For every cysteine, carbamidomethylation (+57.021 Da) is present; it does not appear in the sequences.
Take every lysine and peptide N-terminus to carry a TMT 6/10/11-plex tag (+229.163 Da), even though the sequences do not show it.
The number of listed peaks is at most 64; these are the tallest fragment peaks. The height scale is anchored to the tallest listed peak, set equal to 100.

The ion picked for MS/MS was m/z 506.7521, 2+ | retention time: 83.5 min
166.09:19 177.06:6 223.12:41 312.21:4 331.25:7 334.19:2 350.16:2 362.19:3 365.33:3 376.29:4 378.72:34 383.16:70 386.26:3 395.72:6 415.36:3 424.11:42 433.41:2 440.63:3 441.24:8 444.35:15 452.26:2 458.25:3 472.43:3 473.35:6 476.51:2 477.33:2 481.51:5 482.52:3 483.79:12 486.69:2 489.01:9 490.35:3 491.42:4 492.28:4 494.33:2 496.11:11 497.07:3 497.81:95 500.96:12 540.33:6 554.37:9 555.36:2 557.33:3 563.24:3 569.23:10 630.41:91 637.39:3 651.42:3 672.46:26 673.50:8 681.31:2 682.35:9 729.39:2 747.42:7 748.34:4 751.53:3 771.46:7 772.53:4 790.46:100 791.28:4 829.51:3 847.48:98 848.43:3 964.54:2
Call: TLGECGF
Certainty: 0.99
PTMs: only the fixed ones | Elemental formula: C41[13C]4H70N9[15N]O14S | Theoretical neutral mass: 1011.4898 Da | Precursor mass error: -0.2 ppm | Explained intensity: 66% | Cleavages seen: 5 of 6 | Neutral mass: 1011.490 Da | Peptide ends: one end was not made by the enzyme
What each peak is:
ion	m/z
y(1)	166.09
y(2)	223.12
b(1)	331.25
y(3)	383.16
b(2)	444.35
a(3)	473.35
precursor-H2O^2	497.81
y(5)	569.23
b(4)	630.41
y(6)	682.35
b(5)	790.46
b(5) isotope	791.28
b(6)-H2O	829.51
b(6)	847.48
b(6) isotope	848.43

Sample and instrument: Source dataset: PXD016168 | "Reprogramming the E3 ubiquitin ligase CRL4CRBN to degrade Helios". The specimen is from Homo sapiens. The sample: run type: fraction series; strain: Jurkat; material: cells; health: T-cell acute lymphoblastic leukemia cell line; time: 4 hours; tmt channels: vehicle (DMSO) x3, ALV1 1 µM, ALV2 1 µM; fraction: 17. Cleaved with trypsin. Fragmentation was carried out by CID, with Orbitrap Fusion Lumos as the instrument. MS2 resolution: low (0.5 m/z tolerance).